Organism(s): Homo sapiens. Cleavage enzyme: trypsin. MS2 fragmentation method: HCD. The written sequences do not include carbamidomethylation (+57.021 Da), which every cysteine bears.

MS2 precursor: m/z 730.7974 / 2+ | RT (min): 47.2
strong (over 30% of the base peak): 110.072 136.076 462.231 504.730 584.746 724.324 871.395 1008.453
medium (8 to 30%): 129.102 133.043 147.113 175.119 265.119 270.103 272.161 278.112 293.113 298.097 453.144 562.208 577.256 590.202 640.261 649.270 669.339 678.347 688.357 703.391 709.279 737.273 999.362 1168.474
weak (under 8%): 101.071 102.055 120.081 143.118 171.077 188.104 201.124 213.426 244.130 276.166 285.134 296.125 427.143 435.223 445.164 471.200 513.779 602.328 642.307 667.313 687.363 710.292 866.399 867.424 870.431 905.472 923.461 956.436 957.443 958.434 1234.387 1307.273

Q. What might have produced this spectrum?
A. YECHFFN[+0.9840]GTER (99%)

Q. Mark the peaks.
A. 102.055 = Imm-E, 110.072 = Imm-H, 120.081 = Imm-F, 133.043 = Imm-C(cam), 136.076 = Imm-Y, 175.119 = y1, 265.119 = a2, 270.103 = internal CH-CO, 285.134 = internal HF, 293.113 = b2, 298.097 = internal CH, 445.164 = internal CHF, 453.144 = b3, 462.231 = y4, 504.730 = y8++, 562.208 = a4, 577.256 = y5, 584.746 = y9++, 590.202 = b4, 640.261 = y10-H2O++, 649.270 = y10++, 709.279 = a5, 724.324 = y6, 737.273 = b5, 871.395 = y7, 999.362 = b7, 1008.453 = y8, 1168.474 = y9

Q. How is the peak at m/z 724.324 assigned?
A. m/z 724.324, ion y6, the last 6 residues (FNGTER), charge 1+.

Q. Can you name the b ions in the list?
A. b2, b3, b4, b5 and b7.

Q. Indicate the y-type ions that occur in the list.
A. y1, y4, y5, y6, y7, y8, y9 and y10.

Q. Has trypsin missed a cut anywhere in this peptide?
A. It has none.